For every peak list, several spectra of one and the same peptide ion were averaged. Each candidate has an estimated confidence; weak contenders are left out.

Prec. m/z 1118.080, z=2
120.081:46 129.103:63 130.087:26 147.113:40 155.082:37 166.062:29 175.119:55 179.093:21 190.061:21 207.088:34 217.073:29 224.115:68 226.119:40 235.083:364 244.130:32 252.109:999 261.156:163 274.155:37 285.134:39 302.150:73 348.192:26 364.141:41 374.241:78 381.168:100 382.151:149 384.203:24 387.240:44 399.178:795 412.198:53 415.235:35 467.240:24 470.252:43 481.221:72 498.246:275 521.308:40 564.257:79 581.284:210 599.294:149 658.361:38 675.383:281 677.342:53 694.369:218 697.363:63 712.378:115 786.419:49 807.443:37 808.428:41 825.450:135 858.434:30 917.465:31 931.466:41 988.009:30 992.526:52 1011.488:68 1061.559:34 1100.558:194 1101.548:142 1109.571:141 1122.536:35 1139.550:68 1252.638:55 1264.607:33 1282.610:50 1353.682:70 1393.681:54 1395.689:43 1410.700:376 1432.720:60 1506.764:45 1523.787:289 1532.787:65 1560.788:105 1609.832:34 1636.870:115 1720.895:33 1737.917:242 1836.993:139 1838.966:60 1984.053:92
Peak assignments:
m/z 120.081: imm. F
m/z 129.103: y1-H2O
m/z 130.087: y1-NH3
m/z 147.113: y1
m/z 155.082: PG internal
m/z 224.115: a2
m/z 226.119: QP internal
m/z 235.083: b2-NH3
m/z 244.130: y2-NH3
m/z 252.109: b2
m/z 261.156: y2
m/z 285.134: HF internal
m/z 302.150: PGF internal
m/z 348.192: FVT internal
m/z 374.241: y3
m/z 381.168: b3-H2O
m/z 382.151: b3-NH3
m/z 384.203: HFV internal
m/z 399.178: b3
m/z 415.235: PGFI internal
m/z 470.252: a4
m/z 481.221: b4-NH3
m/z 498.246: b4
m/z 521.308: y4
m/z 581.284: b5-H2O
m/z 599.294: b5
m/z 658.361: y6-NH3
m/z 675.383: y6
m/z 677.342: y12^2
m/z 694.369: b6-H2O
m/z 712.378: b6
m/z 786.419: y7-NH3
m/z 931.466: b17^2
m/z 988.009: b18^2
m/z 992.526: y18^2
m/z 1011.488: y9
m/z 1109.571: precursor-NH3^2
m/z 1139.550: y10
m/z 1252.638: y11
m/z 1353.682: y12
m/z 1393.681: y13-NH3
m/z 1410.700: y13
m/z 1432.720: b13
m/z 1506.764: y14-NH3
m/z 1523.787: y14
m/z 1532.787: a14
m/z 1560.788: b14
m/z 1636.870: y15
m/z 1720.895: y16-NH3
m/z 1737.917: y16
m/z 1836.993: y17
m/z 1984.053: y18
Best candidate: NHFVTILGTIQGEQPGFINK plus a sodium ion in place of a proton (+21.982 Da), site not determined 99%
Protein match: Outer membrane protein Slp (slp, P37194)
Organism: Escherichia coli

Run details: The analysed material came from Escherichia coli. Fragmentation: HCD.